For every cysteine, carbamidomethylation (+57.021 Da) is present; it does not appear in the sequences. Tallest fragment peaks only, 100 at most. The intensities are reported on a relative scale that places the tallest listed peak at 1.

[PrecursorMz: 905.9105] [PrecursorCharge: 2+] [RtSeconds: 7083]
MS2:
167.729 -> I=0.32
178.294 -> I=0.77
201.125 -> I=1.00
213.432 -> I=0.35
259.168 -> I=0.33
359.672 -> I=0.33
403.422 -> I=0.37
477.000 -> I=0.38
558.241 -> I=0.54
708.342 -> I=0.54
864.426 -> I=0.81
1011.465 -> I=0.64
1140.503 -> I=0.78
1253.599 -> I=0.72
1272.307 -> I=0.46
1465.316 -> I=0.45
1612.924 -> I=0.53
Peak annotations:
708.342  y5
864.426  y7
1011.465  y8
1140.503  y9
1253.599  y10
558.241  b5
201.125  a2
Matches:
#1 DLEEALEM[Oxidation]GVDW[Dioxidation]SLR, doubtful, 35%
#2 something unlisted, leaning, 65%

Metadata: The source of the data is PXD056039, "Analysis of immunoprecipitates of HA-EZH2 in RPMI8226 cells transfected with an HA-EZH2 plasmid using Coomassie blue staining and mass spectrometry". Sample organism: Homo sapiens. Experimental condition: strain: RPMI8226; material: myeloma cell line immunoprecipitate; genotype: transfected with HA-EZH2 plasmid; treatment: anti-HA immunoprecipitation (bait HA-EZH2); extract: anti-HA immunoprecipitate, SDS-PAGE gel band, trypsin digest. Peptides were generated by digestion with trypsin. Instrument: LTQ Orbitrap (fragmentation by HCD).